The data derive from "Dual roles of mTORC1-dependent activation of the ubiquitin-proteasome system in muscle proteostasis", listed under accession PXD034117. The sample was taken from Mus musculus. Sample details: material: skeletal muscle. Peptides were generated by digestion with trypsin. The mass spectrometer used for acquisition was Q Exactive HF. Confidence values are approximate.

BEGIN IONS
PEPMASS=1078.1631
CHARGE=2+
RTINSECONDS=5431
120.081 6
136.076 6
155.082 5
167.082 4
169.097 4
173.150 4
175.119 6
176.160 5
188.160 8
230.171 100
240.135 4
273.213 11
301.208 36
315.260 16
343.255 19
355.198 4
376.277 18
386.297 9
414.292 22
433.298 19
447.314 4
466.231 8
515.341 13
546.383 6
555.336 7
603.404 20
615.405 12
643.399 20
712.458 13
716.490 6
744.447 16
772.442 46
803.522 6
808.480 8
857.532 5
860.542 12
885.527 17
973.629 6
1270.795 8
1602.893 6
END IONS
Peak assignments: 376.277 = y1, 433.298 = y2, 546.383 = y3, 603.404 = y4, 716.490 = y5, 803.522 = y6, 860.542 = y7, 973.629 = y8, 1270.795 = y11, 301.208 = b1, 414.292 = b2, 515.341 = b3, 643.399 = b4, 772.442 = b5, 885.527 = b6, 273.213 = a1, 386.297 = a2, 615.405 = a4, 744.447 = a5, 857.532 = a6, 230.171 = cleaved tag
Top candidate: [TMT6plex]-AITQELPSLLGSIGLGK[TMT6plex]
Conf.: 99%
Chemical formula: C92[13C]8H173N21[15N]2O28; Calculated monoisotopic mass: 2154.3030 Da; Precursor error: +4.0 ppm; Matched intensity: 75%; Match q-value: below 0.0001; From protein: Sarcalumenin (Srl, Q7TQ48); Protein's organism: Mus musculus; Residues whose order the peaks leave open: P7-L9